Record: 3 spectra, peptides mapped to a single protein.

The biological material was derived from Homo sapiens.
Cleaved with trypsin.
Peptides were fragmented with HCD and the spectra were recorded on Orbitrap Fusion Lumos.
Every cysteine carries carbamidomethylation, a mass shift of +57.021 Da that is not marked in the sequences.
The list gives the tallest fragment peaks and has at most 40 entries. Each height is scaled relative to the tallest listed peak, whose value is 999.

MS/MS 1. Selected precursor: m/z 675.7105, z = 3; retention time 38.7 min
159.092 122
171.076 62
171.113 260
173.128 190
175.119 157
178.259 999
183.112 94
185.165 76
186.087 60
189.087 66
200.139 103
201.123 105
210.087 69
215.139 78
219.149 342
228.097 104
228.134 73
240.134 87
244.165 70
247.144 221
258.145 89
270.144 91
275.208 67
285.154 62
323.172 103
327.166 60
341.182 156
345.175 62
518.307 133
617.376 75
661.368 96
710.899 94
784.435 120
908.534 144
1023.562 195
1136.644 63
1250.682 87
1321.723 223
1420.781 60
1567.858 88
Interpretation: LGSTVFVANLDYKVGWKK
Est. probability: 99%
Competing matches: none
Marked peaks:
  275.21 y2
  518.31 y4
  617.38 y5
  908.53 y7
  1023.56 y8
  1136.64 y9
  1250.68 y10
  1321.72 y11
  661.37 y11++
  1420.78 y12
  710.90 y12++
  1567.86 y13
  784.44 y13++
  171.11 b2
  258.15 b3
  240.13 b3-H2O
  341.18 b4-H2O
  285.15 int VAN
  345.18 int GSTV
  159.09 immonium W

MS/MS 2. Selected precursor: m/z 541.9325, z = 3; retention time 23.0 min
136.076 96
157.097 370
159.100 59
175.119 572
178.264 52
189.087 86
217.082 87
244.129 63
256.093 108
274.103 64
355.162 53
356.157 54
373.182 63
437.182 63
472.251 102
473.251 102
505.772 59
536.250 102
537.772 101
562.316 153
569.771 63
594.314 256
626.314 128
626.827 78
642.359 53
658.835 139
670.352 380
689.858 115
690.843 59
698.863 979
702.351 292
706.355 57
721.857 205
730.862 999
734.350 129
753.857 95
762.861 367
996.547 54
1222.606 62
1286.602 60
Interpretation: VGSEIERM(ox)GLVM(ox)DR
Est. probability: 99%
Competing matches: none
Marked peaks:
  175.12 y1
  437.18 y3
  536.25 y4
  706.36 y6
  569.77 y9++
  626.31 y10++
  734.35 y12++
  762.86 y13++
  157.10 b2
  244.13 b3
  594.31 b11++
  373.18 y3-CH4SO
  472.25 y4-CH4SO
  642.36 y6-CH4SO
  537.77 y9-CH4SO++
  702.35 y12-CH4SO++
  730.86 y13-CH4SO++
  753.86 y13-H2O++
  355.16 b4-H2O
  256.09 int GSE-H2O
  274.10 int GSE

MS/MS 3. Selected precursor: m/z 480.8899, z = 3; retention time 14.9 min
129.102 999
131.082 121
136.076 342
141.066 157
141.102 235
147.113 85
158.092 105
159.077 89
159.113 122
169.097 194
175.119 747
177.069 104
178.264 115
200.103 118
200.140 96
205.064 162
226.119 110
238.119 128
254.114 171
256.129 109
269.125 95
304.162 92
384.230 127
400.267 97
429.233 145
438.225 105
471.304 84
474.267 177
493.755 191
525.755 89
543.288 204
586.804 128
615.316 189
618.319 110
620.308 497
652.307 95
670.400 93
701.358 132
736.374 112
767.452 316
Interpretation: M(ox)GSVERM(ox)GSGIER
Est. probability: 99%
Competing matches: none
Marked peaks:
  175.12 y1
  304.16 y2
  474.27 y4
  618.32 y6
  525.76 y9++
  205.06 b2
  158.09 y1-NH3
  543.29 y5-H2O
  701.36 y7-CH4SO
  493.76 y9-CH4SO++
  141.07 b2-CH4SO
  177.07 a2

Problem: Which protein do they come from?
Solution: Heterogeneous nuclear ribonucleoprotein M (HNRNPM, P52272).

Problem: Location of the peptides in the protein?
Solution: LGSTVFVANLDYKVGWKK (202-219), VGSEIERMGLVMDR (430-443), MGSVERMGSGIER (444-456).

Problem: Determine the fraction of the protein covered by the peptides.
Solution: 45 of 730 amino acid residues (6%).